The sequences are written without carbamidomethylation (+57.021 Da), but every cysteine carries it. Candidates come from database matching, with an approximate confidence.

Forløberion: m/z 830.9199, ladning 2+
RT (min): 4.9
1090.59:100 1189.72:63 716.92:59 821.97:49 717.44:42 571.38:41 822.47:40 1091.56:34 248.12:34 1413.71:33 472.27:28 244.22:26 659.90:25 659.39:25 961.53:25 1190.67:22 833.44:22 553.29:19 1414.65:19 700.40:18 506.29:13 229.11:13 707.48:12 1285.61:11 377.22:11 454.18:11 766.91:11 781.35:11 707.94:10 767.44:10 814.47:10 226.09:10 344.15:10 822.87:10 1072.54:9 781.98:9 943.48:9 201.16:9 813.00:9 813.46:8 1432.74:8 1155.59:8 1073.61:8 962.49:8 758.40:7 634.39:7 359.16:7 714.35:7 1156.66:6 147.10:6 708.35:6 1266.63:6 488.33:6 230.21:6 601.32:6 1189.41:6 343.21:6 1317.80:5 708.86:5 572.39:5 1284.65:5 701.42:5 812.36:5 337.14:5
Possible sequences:
1. VEDKVEEPTKEETK - 99%
Formula: C70H117N17O29; Precursor mass error: +3.0 ppm; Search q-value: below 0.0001; Protein match: Large ribosomal subunit protein eL31 (rpl31e, A9A1I0); Taxon: Nitrosopumilus maritimus; Neutral mass: 1659.825 Da
Fragment ions: y(1) (147.10), a(2) (201.16), b(2) (229.11), y(2) (248.12), b(3) (344.15), y(3)-H2O (359.16), y(3) (377.22), b(4)-H2O (454.18), b(4) (472.27), y(4)-H2O (488.33), y(4) (506.29), b(5)-H2O (553.29), b(5) (571.38), b(5) iso1 (572.39), y(5) (634.39), y(11)²⁺ (659.39), b(6) (700.40), b(6) iso1 (701.42), b(12)²⁺ (707.48), y(12)²⁺ (716.92), y(13)²⁺ (781.35), b(7)-NH3 (812.36), y(7)-H2O (814.47), precursor-H2O²⁺ (821.97), y(8)-H2O (943.48), y(8) (961.53), y(8) iso1 (962.49), y(9)-H2O (1072.54), y(9) (1090.59), y(9) iso1 (1091.56), b(10) (1155.59), b(10) iso1 (1156.66), y(10) (1189.72), y(10) iso1 (1190.67), b(11)-H2O (1266.63), b(11) (1284.65), y(11) (1317.80), b(12) (1413.71), b(12) iso1 (1414.65), y(12) (1432.74)

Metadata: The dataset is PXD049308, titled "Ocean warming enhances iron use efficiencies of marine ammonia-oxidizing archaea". Species sampled: Nitrosopumilus maritimus SCM1. Conditions of this sample: strain: SCM1; material: whole cells; medium: trace metal clean medium with 1 mM ammonia. The peptides result from digestion with trypsin. Acquisition instrument: Orbitrap Fusion. MS2 resolution: low (0.5 m/z tolerance).